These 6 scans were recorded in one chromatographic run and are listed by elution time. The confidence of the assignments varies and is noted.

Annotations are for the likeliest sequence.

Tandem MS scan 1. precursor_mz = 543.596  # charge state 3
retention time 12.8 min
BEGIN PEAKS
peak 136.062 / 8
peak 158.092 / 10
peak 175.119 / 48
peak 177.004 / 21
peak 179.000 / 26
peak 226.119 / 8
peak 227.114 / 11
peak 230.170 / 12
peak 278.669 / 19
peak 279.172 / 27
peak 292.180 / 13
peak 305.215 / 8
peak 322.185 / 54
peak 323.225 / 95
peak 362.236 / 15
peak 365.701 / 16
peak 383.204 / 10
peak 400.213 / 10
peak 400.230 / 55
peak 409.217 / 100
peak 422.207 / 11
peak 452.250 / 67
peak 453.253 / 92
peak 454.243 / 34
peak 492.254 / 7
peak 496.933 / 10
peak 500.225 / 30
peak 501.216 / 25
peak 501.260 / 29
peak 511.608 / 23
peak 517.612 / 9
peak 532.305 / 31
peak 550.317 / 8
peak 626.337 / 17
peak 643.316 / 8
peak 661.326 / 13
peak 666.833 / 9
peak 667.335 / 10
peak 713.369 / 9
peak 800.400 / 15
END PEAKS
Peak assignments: [(175.119, "y_1 +R"), (550.317, "b_3 +(tmtpro)-SGT"), (713.369, "b_4 +Y"), (800.400, "b_5 +S"), (158.092, "y_1-NH3"), (322.185, "y_5-H3PO4++"), (365.701, "y_6-H3PO4++"), (409.217, "y_7-H3PO4++"), (532.305, "b_3-H2O"), (305.215, "tag ion")]
ID: (tmtpro)-SGTYSSRSRS(ph)R at M+1 (30%) / (tmtpro)-SGTYSS(ph)RSRSR at M+1 (10%) / (tmtpro)-SGTYSSRS(ph)RSR at M+1 (10%)
These differ only in where the modification sits.

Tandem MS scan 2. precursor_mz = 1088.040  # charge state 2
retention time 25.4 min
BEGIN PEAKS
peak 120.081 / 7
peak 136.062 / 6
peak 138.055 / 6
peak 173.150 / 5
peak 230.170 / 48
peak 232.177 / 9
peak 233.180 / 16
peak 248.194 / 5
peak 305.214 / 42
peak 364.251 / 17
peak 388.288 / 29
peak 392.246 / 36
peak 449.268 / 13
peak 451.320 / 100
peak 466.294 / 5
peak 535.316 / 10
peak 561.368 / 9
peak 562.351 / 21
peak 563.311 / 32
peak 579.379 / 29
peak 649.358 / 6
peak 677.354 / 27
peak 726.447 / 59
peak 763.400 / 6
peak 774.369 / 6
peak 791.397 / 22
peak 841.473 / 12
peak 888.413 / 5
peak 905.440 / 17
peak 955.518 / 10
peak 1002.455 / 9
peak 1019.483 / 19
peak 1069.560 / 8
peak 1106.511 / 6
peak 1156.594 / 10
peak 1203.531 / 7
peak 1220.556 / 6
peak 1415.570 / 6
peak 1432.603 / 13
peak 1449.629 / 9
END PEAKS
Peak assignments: [(451.320, "y_1 +K(tmtpro)"), (579.379, "y_2 +Q"), (726.447, "y_3 +F"), (841.473, "y_4 +D"), (955.518, "y_5 +N"), (1069.560, "y_6 +N"), (1156.594, "y_7 +S"), (392.246, "b_1 +(tmtpro)-S"), (449.268, "b_2 +G"), (563.311, "b_3 +N"), (677.354, "b_4 +N"), (791.397, "b_5 +N"), (905.440, "b_6 +N"), (1019.483, "b_7 +N"), (1106.511, "b_8 +S"), (1220.556, "b_9 +N"), (1449.629, "b_11 +ND"), (561.368, "y_2-H2O"), (562.351, "y_2-NH3"), (774.369, "b_5-NH3"), (888.413, "b_6-NH3"), (1002.455, "b_7-NH3"), (1203.531, "b_9-NH3"), (1432.603, "b_11-NH3"), (364.251, "a_1"), (535.316, "a_3"), (649.358, "a_4"), (763.400, "a_5"), (120.081, "F immonium"), (305.214, "tag ion")]
ID: (tmtpro)-SGNNNNNSNNDFQK(tmtpro) (99%)
Elemental formula: C76[13C]14H141N25[15N]4O33; Calculated monoisotopic mass: 2174.0598 Da; Matched intensity: 81%; Order taken from the database: none

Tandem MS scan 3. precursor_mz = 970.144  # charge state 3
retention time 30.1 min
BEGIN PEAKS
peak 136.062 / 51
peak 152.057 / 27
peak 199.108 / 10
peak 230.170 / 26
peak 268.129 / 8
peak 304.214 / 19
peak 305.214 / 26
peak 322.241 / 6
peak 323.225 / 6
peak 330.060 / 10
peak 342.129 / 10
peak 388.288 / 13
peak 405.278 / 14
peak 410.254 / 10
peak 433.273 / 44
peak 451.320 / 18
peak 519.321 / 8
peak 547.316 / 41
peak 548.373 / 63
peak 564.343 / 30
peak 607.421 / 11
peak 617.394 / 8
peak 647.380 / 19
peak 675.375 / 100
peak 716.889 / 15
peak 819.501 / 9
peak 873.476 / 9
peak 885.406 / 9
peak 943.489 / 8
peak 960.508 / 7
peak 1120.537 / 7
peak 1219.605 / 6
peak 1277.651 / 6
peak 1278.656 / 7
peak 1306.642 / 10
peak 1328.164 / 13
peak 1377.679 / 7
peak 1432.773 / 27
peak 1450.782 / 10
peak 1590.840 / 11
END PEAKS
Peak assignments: [(451.320, "y_1 +K(tmtpro)"), (548.373, "y_2 +P"), (433.273, "b_1 +(tmtpro)-Q"), (547.316, "b_2 +N"), (675.375, "b_3 +Q"), (873.476, "b_5 +PT"), (960.508, "b_6 +S"), (1120.537, "b_7 +C(cam)"), (1219.605, "b_8 +V"), (1306.642, "b_9 +S"), (1377.679, "b_10 +A"), (617.394, "y_3-H3PO4"), (1432.773, "y_11-H3PO4"), (716.889, "y_11-H3PO4++"), (1590.840, "y_13-H3PO4"), (943.489, "b_6-NH3"), (405.278, "a_1"), (519.321, "a_2"), (647.380, "a_3"), (199.108, "int PT"), (305.214, "tag ion")]
ID: (tmtpro)-QNQPTSC(cam)VSAPASSETSRS(ph)PK(tmtpro) at M+1 (80%) / (tmtpro)-QNQPTSC(cam)VSAPASSETS(ph)RSPK(tmtpro) at M+1 (5%) / (tmtpro)-QNQPTSC(cam)VSAPASS(ph)ETSRSPK(tmtpro) at M+1 (5%)
These differ only in where the modification sits.

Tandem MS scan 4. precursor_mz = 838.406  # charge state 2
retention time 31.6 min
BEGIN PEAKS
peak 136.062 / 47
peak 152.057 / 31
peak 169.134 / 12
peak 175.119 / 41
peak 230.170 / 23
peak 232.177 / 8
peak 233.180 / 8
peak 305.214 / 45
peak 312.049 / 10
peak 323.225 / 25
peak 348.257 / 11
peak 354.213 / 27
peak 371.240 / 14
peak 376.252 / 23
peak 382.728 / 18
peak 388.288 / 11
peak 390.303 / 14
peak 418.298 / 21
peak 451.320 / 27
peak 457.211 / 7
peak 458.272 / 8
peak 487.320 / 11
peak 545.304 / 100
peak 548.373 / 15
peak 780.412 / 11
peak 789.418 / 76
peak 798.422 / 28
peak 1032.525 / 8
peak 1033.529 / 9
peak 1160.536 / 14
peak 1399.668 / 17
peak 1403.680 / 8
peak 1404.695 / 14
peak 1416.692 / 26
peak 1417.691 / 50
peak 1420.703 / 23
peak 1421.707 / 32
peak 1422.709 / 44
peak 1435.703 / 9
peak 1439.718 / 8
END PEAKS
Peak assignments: [(175.119, "y_1 +R"), (371.240, "y_3 +PV"), (458.272, "y_4 +S"), (545.304, "y_5 +S"), (418.298, "b_1 +(tmtpro)-L"), (354.213, "y_3-NH3"), (487.320, "b_2-H3PO4"), (1032.525, "b_7-H3PO4"), (390.303, "a_1"), (305.214, "tag ion"), (1033.529, "b_7-H3PO4 isotope")]
ID: (tmtpro)-LS(ph)QSSQDSSPVR at M+1 (45%) / (tmtpro)-LSQS(ph)SQDSSPVR at M+1 (30%) / (tmtpro)-LSQSS(ph)QDSSPVR at M+1 (15%)
These differ only in where the modification sits.

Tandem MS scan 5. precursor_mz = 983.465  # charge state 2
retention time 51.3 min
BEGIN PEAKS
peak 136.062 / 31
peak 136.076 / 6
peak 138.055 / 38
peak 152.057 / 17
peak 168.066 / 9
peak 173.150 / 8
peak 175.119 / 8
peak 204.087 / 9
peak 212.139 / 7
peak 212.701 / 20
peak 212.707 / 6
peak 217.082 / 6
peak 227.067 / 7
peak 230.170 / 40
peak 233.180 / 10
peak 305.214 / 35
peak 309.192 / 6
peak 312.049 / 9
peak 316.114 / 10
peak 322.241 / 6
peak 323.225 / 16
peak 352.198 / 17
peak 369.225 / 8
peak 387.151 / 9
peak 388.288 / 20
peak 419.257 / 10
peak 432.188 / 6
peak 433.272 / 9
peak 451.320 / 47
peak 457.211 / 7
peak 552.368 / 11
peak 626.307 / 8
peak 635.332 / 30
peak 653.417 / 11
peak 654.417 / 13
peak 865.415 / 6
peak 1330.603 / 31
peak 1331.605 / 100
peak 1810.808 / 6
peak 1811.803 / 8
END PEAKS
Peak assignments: [(175.119, "y_1 +R"), (369.225, "y_3 +PP"), (626.307, "y_5 +PC(cam)"), (1330.603, "y_11"), (419.257, "b_1 +(tmtpro)-N"), (635.332, "b_3 +TD"), (352.198, "y_3-NH3"), (136.076, "Y immonium"), (305.214, "tag ion"), (1331.605, "y_11 isotope")]
ID: (tmtpro)-NTDPGYNC(cam)LPC(cam)PPR at M+1 (55%) / (tmtpro)-NTDPGYN(deam)C(cam)LPC(cam)PPR (10%)
The extra dalton could be deamidation or an isotope peak.

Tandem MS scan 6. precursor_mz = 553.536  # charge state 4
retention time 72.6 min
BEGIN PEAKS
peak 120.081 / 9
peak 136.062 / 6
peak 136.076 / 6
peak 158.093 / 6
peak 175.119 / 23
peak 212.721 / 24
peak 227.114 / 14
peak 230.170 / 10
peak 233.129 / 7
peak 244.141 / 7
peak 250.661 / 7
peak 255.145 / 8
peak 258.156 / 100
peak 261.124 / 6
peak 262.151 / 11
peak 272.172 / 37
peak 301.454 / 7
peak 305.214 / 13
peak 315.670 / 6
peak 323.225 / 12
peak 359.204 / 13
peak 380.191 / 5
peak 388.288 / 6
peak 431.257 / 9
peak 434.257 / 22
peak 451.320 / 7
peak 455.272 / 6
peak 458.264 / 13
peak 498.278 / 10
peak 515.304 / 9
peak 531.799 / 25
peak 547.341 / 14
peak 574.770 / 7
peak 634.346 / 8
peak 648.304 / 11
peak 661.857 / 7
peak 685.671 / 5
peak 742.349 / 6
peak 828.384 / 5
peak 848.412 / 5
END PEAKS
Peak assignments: [(175.119, "y_1 +R"), (272.172, "y_2 +P"), (515.304, "y_4 +SR"), (258.156, "y_4++"), (315.670, "y_5++ +D"), (380.191, "y_6++ +E"), (574.770, "y_9++ +PYE"), (648.304, "y_10++ +F"), (434.257, "b_1 +(tmtpro)-E"), (547.341, "b_2 +L"), (458.264, "b_5++ +PRD"), (531.799, "b_6++ +F"), (661.857, "b_8++ +PY"), (848.412, "b_11++ +EED"), (158.093, "y_1-NH3"), (255.145, "y_2-NH3"), (498.278, "y_4-NH3"), (742.349, "y_6-NH3"), (233.129, "int PY-CO"), (244.141, "int SR"), (261.124, "int PY"), (120.081, "F immonium"), (136.076, "Y immonium"), (305.214, "tag ion")]
ID: (tmtpro)-ELPRDFPYEEDSRPR at M+1 (99%)
Elemental formula: C91[13C]7H149N25[15N]2O31; Calculated monoisotopic mass: 2209.1088 Da; Matched intensity: 71%; Order taken from the database: P3-D5, P7-Y8, S12-R13

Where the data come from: Sample: Mus musculus. Recorded for this sample: run type: fraction series; material: leukemia cells from xenograft; health: CRLF2-rearranged Ph-like B-cell acute lymphoblastic leukemia; treatment: ruxolitinib in vivo; extract: TiO2 phosphopeptide enrichment; mixed channels: ruxolitinib 0, 3, 7, 28, 56 days in two xenograft models; fraction: 15. Digestion protease: trypsin. Run on Q Exactive HF, fragmented with HCD.